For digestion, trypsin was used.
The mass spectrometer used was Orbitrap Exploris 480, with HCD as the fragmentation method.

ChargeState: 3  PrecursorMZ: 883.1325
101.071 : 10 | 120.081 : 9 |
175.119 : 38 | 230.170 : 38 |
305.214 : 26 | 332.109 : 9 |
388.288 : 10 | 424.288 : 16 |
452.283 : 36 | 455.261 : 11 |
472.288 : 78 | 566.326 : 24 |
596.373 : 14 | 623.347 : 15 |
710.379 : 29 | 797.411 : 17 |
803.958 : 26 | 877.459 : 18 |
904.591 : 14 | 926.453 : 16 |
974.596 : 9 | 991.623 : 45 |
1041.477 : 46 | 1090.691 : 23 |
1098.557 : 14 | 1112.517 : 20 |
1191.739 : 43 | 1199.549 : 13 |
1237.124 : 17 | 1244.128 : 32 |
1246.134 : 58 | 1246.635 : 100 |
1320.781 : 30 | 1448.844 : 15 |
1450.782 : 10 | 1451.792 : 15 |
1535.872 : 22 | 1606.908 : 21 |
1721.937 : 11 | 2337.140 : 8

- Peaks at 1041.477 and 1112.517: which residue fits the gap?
  A difference of 71.040 is observed; it matches alanine (A), residue mass 71.037.

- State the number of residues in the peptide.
  Length: 19 residues.

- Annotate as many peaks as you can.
  175.119 is y1; 472.288 is y4; 904.591 is y5; 991.623 is y6; 1090.691 is y7; 1191.739 is y8; 596.373 is y8++; 1320.781 is y9; 1448.844 is y10; 1535.872 is y11; 1606.908 is y12; 803.958 is y12++; 1721.937 is y13; 1098.557 is y18++; 452.283 is b1; 566.326 is b2; 623.347 is b3; 710.379 is b4; 797.411 is b5; 926.453 is b6; 1041.477 is b7; 1112.517 is b8; 1199.549 is b9; 455.261 is y4-NH3; 974.596 is y6-NH3; 424.288 is a1; 877.459 is parent-NH3+++; 332.109 is internal SED; 101.071 is imm. Q; 120.081 is imm. F; 305.214 is intact tag

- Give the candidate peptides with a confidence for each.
  [+304.2071]-FNGSSEDASQETVSK[+304.2071]PSLR (99%)

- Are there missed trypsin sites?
  None.

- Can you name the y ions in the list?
  y1, y4, y5, y6, y7, y8, y9, y10, y11, y12, y13 and y18.

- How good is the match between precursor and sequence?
  With a calculated m/z of 883.1321, the error comes to +0.4 ppm.

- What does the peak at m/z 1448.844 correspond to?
  The peak at m/z 1448.844 is the ion y10, which here means the last 10 residues (QETVSKPSLR), charge 1+.